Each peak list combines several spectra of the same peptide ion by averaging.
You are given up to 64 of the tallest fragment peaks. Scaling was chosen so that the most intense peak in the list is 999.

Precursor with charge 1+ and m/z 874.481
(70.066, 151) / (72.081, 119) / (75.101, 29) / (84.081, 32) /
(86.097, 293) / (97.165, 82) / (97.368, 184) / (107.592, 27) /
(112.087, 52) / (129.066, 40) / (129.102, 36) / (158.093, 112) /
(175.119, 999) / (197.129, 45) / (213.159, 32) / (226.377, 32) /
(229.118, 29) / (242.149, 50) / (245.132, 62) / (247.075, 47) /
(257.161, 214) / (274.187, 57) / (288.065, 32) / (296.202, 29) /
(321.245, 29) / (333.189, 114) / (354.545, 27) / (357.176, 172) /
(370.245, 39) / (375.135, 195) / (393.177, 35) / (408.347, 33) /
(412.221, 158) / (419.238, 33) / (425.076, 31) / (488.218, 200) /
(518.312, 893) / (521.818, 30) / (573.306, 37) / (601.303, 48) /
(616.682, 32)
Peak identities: y1 at 175.119, y2 at 274.187, y4 at 518.312, b2 at 129.066, b3 at 242.149, b4 at 357.176, b5 at 488.218, b6 at 601.303, a6 at 573.306, int(IV) at 213.159, int(ID) at 229.118, int(MI) at 245.132, int(DM) at 247.075, imm(V) at 72.081, imm(L/I) at 86.097, imm(R-NH3) at 112.087
Best candidate: GAIDMIVR
Estimated confidence: 99%
Molecular formula: C37H67N11O11S | Matched intensity: 64% | Backbone bonds with an ion: 6 of 7 | Order not fixed by the main ion series: G1-A2

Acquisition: Organism: Escherichia coli. The fragmentation method was HCD.